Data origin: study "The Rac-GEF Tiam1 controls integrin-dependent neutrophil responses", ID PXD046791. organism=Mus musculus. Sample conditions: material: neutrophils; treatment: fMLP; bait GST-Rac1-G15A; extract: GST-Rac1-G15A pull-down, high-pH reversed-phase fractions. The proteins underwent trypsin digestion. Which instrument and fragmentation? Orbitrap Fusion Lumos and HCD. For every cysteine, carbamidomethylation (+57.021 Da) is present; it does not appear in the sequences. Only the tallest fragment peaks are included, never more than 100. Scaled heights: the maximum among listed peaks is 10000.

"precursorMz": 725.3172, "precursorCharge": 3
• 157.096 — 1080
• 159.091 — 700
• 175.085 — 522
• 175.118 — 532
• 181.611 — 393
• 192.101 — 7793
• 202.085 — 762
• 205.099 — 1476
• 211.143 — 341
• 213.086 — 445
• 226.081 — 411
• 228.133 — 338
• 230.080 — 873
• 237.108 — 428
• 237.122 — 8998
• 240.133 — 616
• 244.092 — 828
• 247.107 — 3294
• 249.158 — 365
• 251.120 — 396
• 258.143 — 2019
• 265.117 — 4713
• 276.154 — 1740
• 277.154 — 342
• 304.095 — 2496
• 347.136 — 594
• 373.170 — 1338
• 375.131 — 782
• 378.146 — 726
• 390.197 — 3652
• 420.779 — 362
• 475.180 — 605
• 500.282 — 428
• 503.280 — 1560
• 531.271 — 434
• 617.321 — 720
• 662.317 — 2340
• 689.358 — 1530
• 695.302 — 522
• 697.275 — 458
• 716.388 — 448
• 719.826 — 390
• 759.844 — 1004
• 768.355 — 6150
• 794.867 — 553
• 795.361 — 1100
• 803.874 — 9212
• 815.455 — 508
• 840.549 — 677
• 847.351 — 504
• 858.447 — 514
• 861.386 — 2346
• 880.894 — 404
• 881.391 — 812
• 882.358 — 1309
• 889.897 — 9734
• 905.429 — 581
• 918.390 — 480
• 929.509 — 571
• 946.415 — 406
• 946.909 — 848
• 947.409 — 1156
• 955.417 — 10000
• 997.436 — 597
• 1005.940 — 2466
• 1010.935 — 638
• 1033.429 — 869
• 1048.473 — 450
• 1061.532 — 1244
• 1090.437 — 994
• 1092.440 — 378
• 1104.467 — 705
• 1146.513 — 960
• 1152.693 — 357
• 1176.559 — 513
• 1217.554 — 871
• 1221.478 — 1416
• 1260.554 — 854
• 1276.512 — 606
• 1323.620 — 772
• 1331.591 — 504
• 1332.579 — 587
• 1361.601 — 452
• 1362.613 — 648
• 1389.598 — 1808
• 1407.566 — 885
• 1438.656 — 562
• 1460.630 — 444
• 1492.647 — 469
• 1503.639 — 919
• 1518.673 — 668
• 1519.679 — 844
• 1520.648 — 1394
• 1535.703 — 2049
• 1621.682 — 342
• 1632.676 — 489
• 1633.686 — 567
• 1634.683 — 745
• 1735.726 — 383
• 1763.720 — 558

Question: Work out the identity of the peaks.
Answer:
276.154 y2 +EK
390.197 y3 +N
503.280 y4 +L
689.358 y5 +W
905.429 y7 +SQ(+0.98)
1061.532 y8 +R
531.271 y8²⁺
1176.559 y9 +D
1323.620 y10 +F
662.317 y10²⁺
1438.656 y11 +D
719.826 y11²⁺
1535.703 y12 +P
768.355 y12²⁺
803.874 y13²⁺ +A
861.386 y14²⁺ +D
889.897 y15²⁺ +G
955.417 y16²⁺ +M
1005.940 y17²⁺ +T
265.117 b2 +YT
258.143 y2-H2O
373.170 y3-NH3
1518.673 y12-NH3
759.844 y12-NH3²⁺
794.867 y13-H2O²⁺
795.361 y13-NH3²⁺
880.894 y15-H2O²⁺
881.391 y15-NH3²⁺
946.415 y16-H2O²⁺
946.909 y16-NH3²⁺
997.436 y17-NH3²⁺
247.107 b2-H2O
378.146 b3-H2O
237.122 a2
213.086 PD internal
226.081 NE-H2O internal
228.133 LN internal
244.092 NE internal
304.095 MGD internal
375.131 MGDA internal
475.180 PDFD internal
159.091 Imm-W
947.409 y16-NH3²⁺+i
1519.679 y12-NH3+i

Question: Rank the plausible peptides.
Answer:
* YTMGDAPDFDRSQ(+0.98)WLNEK 0.98

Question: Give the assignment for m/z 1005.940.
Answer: That peak, m/z 1005.940, is y17²⁺: the last 17 residues (TMGDAPDFDRSQWLNEK), charge 2+.

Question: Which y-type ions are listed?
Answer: y2, y3, y4, y5, y7, y8, y9, y10, y11, y12, y13, y14, y15, y16 and y17.

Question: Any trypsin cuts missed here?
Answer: Yes, 1; the enzyme did not cut after R11.